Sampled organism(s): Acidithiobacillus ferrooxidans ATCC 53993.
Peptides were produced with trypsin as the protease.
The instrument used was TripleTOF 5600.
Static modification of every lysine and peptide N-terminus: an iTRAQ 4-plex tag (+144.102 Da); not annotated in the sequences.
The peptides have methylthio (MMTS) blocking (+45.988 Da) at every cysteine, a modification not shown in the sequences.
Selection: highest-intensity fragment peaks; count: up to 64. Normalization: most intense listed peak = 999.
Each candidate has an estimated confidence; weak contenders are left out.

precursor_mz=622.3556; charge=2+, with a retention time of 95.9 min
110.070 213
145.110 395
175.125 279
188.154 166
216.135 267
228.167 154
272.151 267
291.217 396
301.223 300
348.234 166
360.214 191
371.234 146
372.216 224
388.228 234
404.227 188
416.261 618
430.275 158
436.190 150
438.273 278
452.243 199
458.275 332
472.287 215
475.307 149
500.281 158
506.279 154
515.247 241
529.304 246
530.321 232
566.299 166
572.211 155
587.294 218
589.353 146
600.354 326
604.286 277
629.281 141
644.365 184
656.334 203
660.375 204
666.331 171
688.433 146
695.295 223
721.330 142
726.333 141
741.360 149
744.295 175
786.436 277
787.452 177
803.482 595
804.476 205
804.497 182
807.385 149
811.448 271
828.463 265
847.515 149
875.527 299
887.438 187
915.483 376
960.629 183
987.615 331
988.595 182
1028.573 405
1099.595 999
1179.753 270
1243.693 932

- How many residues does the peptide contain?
  Its length is 11 residues.

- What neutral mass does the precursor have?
  Multiplying (m/z − 1.00728) by 2 gives a neutral mass of 1242.697 Da.

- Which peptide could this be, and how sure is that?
  ALEAALDAGLR (almost certain)

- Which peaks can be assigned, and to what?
  y4: 416.261
y6 +LD: 644.365
y8 +AA: 786.436
y9 +E: 915.483
y10 +L: 1028.573
b3 +ALE: 458.275
b4 +A: 529.304
b5 +A: 600.354
b7 +LD: 828.463
y10-NH3²⁺: 506.279
a1: 188.154
a3: 430.275
intact tag: 145.110

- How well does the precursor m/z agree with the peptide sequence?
  The computed m/z is 622.3600; the error is therefore -7.0 ppm.

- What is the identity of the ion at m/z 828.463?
  Peak at m/z 828.463, assigned b7: the first 7 residues (ALEAALD), charge 1+.

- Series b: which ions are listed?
  b3, b4, b5 and b7.

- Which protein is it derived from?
  8-oxo-dGTP diphosphatase (DN052_07070, A0A2W1KLN9), residues 153 to 163.